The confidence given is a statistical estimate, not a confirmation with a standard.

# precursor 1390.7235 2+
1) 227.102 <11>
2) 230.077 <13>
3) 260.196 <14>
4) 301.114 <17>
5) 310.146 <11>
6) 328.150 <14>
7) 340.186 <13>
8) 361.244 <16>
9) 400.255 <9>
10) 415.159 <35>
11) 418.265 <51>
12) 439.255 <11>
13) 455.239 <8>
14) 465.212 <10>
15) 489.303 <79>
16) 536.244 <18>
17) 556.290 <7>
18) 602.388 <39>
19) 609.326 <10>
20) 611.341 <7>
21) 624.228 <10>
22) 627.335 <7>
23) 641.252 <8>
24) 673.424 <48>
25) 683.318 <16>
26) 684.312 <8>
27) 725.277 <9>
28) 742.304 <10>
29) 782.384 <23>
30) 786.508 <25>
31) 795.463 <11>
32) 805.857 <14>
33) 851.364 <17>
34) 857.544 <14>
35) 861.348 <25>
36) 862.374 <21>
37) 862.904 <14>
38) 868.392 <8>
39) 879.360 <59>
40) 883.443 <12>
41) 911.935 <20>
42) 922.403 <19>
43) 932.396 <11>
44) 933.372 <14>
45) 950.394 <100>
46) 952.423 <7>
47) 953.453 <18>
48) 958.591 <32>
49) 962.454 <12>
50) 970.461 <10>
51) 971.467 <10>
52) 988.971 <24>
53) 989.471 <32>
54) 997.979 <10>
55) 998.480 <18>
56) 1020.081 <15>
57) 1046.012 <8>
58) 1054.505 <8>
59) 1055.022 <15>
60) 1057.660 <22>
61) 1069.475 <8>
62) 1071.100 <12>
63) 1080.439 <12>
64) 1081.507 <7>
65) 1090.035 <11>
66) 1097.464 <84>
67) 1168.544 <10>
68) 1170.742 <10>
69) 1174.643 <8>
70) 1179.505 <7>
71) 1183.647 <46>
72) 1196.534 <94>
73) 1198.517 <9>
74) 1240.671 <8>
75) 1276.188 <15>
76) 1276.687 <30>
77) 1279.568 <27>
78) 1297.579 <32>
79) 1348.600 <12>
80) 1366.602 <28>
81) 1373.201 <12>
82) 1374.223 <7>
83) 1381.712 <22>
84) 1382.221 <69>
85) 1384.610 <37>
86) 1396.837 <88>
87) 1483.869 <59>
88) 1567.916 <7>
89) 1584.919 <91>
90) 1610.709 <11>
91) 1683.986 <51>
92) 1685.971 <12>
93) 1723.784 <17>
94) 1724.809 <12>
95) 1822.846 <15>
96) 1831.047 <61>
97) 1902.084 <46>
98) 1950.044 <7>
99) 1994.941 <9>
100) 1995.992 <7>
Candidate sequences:
- NDANPETHAFVTSPEIVTALAIAGTLK (99%)
Modified residues: none
Elemental formula: C123H198N32O41
Calculated monoisotopic mass: 2779.4392 Da
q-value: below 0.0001
Species: Homo sapiens
Measured neutral mass: 2779.432 Da
Residues whose order the peaks leave open: N1-D2, P5-E6, P14-E15, L26-K27
Peak labels: y2 at 260.20; y3 at 361.24; y4 at 418.27; y5 at 489.30; y6 at 602.39; y7 at 673.42; y8 at 786.51; y9 at 857.54; y10 at 958.59; y11 at 1057.66; y12 at 1170.74; y14 at 1396.84; y15 at 1483.87; y16 at 1584.92; y17 at 1683.99; y18 at 1831.05; y19 at 1902.08; y20²⁺ at 1020.08; y23²⁺ at 1183.65; y24²⁺ at 1240.67; y25²⁺ at 1276.19; b2 at 230.08; b3 at 301.11; b4 at 415.16; b6 at 641.25; b7 at 742.30; b8 at 879.36; b9 at 950.39; b10 at 1097.46; b11 at 1196.53; b12 at 1297.58; b13 at 1384.61; b15 at 1610.71; b15²⁺ at 805.86; b16 at 1723.78; b17 at 1822.85; b17²⁺ at 911.94; b18²⁺ at 962.45; b19 at 1994.94; b19²⁺ at 997.98; b21²⁺ at 1090.04; y4-H2O at 400.26; y23-H2O²⁺ at 1174.64; b6-NH3 at 624.23; b7-NH3 at 725.28; b8-H2O at 861.35; b9-NH3 at 933.37; b10-NH3 at 1080.44; b11-NH3 at 1179.51; b12-H2O at 1279.57; b13-H2O at 1366.60; b18-H2O²⁺ at 953.45; b19-H2O²⁺ at 988.97; b19-NH3²⁺ at 989.47; b20-NH3²⁺ at 1046.01; a8 at 851.36; a9 at 922.40; a10 at 1069.48; parent-H2O²⁺ at 1381.71; parent-NH3²⁺ at 1382.22; PE internal at 227.10; PET internal at 328.15; PEI internal at 340.19; PEIV internal at 439.26; HAFV internal at 455.24; PETH internal at 465.21; PETHA internal at 536.24; PEIVTA internal at 611.34; PETHAF internal at 683.32; b19²⁺ 13C at 998.48; y25²⁺ 13C at 1276.69

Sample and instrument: Material from Homo sapiens was analysed. Experimental condition: material: retinal pigment epithelium, organelle-enriched fraction; clinical group: early AMD (Minnesota Grading System stage 2). Protein cleavage by trypsin. The mass spectrometer was Orbitrap Fusion Lumos.